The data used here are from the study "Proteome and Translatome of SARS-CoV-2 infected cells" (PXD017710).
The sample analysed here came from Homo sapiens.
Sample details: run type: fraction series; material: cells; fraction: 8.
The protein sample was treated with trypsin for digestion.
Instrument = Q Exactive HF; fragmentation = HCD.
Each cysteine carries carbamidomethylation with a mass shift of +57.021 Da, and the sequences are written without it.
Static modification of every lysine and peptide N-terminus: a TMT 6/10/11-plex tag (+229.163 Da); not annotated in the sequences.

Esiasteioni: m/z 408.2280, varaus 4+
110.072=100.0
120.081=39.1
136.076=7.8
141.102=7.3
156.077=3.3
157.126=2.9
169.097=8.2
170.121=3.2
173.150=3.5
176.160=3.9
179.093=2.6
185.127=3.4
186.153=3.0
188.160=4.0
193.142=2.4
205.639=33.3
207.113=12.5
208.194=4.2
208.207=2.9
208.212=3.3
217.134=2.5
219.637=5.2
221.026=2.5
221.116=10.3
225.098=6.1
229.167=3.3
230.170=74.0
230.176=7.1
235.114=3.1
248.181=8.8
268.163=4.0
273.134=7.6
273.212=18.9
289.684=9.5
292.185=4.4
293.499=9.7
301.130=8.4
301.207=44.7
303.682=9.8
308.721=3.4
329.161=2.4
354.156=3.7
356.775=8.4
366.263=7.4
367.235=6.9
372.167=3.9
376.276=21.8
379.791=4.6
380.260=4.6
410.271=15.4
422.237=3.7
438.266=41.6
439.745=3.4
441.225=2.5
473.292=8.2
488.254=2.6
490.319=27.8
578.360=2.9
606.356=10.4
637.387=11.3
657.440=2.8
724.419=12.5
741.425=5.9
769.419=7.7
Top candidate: AHPAYHSFNK
Conf.: confident
Not ruled out: nothing close
Modifications: only the fixed ones; Elemental formula: C70[13C]8H114N18[15N]2O18; Precursor mass error: -0.0 ppm; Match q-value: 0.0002; From protein: Conserved oligomeric Golgi complex subunit 2 (COG2, Q14746); Residues: 369-378; Taxon: Homo sapiens; Neutral mass: 1628.883 Da; Order not shown by the fragments: none
Fragment matches:
110.072 H immonium
120.081 F immonium
136.076 Y immonium
141.102 int(PA-CO)
169.097 int(PA)
219.637 b(2)(2+)
225.098 int(HS)
230.170 tag ion
268.163 b(3)(2+)
273.134 int(YH-CO)
273.212 a(1)
301.130 int(YH)
301.207 b(1)
303.682 b(4)(2+)
372.167 int(AYH)
376.276 y(1)
410.271 a(2)
422.237 y(5)-H2O(2+)
438.266 b(2)
473.292 y(2)-NH3
488.254 b(7)-H2O(2+)
490.319 y(2)
578.360 a(4)
606.356 b(4)
637.387 y(3)
724.419 y(4)
741.425 a(5)
769.419 b(5)